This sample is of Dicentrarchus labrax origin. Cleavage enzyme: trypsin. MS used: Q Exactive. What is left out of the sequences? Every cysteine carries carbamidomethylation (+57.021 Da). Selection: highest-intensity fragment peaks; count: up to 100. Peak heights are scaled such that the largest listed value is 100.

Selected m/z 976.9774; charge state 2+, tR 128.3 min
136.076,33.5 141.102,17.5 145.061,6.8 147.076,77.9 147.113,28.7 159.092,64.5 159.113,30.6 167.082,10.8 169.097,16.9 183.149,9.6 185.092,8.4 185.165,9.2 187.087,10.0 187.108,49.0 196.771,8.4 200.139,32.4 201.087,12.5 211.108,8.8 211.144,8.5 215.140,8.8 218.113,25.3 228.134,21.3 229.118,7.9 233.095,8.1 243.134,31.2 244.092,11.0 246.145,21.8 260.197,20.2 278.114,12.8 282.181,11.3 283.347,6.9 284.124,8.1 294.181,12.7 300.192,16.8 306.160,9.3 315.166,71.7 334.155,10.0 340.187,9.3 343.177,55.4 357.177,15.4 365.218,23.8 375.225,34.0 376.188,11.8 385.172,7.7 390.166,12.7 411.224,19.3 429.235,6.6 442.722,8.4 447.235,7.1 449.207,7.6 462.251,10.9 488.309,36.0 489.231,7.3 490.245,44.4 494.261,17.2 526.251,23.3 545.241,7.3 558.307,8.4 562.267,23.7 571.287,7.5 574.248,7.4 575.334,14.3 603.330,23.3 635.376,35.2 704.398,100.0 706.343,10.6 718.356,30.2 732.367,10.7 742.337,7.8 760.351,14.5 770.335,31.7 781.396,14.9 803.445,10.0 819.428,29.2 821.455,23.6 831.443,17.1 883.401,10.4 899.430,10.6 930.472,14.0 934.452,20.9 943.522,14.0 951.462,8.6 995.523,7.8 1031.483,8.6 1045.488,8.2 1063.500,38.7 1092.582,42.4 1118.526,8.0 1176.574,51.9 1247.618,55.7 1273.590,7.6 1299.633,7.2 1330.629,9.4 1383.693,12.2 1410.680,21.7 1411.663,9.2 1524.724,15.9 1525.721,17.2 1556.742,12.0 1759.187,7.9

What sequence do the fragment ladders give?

Precursor at m/z 976.9774 and 2+, hence neutral mass 1951.940 Da.

Reading from the C-terminal end, the y series starts at water plus a proton (19.018):
y1 147.113: +128.095 = K
y2 294.181: +147.068 = F
y3 365.218: +71.037 = A
y4 494.261: +129.043 = E
y6 704.398: +210.137 = a gap that may be L/I + P (this step gives no order)
y7 819.428: +115.030 = D
y8 934.452: +115.024 = D
y9 1063.500: +129.048 = E
y10 1176.574: +113.074 = L/I
y11 1247.618: +71.044 = A
y12 1410.680: +163.062 = Y
y13 1524.724: +114.044 = N
Remainder from the last y ion to MH+: 428.22 = an open gap

b series, N-terminal residue first, counted from a proton (1.007):
b2 187.108: +186.101 = a gap that may be S + V (this step gives no order)
b3 300.192: +113.084 = L/I
b4 429.235: +129.043 = E
b6 706.343: +277.108 = a gap that may be N + Y (this step gives no order)

Partial sequence: [186.101]LENYALEDD[210.137]EAFK. I and L are not distinguished.

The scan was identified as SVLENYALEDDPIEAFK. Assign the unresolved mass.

The gap of 186.101 is SV, calculated 186.100.
The gap of 210.137 is PI, calculated 210.137.
Peptide mass: 1951.941 Da (calculated).

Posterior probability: 99%
Peak identities: Imm-Y = 136.076 | y1 = 147.113 | a2 = 159.113 | b2-H2O = 169.097 | b2 = 187.108 | b3-H2O = 282.181 | y2 = 294.181 | b3 = 300.192 | PIE internal = 340.187 | LEN internal = 357.177 | y3 = 365.218 | b4-H2O = 411.224 | b4 = 429.235 | y4 = 494.261 | b5-NH3 = 526.251 | y6 = 704.398 | b6 = 706.343 | b7-NH3 = 760.351 | y7 = 819.428 | y8 = 934.452 | y9-H2O = 1045.488 | y9 = 1063.500 | y10 = 1176.574 | y11 = 1247.618 | y12 = 1410.680 | y13 = 1524.724 | y13 isotope = 1525.721